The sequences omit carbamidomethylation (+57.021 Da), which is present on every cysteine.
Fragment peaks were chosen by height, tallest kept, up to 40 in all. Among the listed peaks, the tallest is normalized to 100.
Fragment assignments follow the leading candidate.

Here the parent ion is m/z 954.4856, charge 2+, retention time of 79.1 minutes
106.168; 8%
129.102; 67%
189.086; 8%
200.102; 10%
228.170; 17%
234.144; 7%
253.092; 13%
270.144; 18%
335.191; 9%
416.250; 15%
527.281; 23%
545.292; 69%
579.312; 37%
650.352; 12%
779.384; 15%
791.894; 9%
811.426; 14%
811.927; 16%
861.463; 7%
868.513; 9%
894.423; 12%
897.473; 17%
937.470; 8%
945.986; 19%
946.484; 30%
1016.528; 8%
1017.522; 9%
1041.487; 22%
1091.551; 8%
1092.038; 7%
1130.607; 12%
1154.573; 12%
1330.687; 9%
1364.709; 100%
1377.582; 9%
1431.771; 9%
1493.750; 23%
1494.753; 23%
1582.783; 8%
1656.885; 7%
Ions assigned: 1016.528 y9 | 253.092 b2 | 779.384 b7 | 129.102 y1-H2O | 945.986 prec-NH3 2+ | 946.484 prec-NH3 2+ isotope
Putative IDs:
1) DHGLENLIEGELRPGMK (confidence 55%)
2) STPKDHGLENLIEGELR (confidence 5%)
Likely co-fragmented peptide: TSVKEPLLFDEAPFTSK, charge 2, m/z 955.00; its peaks: 189.086 b2 | 234.144 y2 | 335.191 y3 | 416.250 b4 | 545.292 b5 | 579.312 y5 | 650.352 y6 | 868.513 b8 | 894.423 y8 | 1041.487 y9 | 1130.607 b10 | 1154.573 y10 | 1330.687 b12 | 1364.709 y12 | 1493.750 y13

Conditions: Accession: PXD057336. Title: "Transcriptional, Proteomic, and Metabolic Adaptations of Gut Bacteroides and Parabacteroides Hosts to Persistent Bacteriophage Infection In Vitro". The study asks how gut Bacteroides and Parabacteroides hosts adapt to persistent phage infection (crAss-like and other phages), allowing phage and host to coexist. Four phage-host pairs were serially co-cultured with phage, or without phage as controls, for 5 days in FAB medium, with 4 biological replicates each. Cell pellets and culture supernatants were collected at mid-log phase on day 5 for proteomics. The protease here was trypsin. Spectra were recorded on Orbitrap Exploris 480 using HCD fragmentation.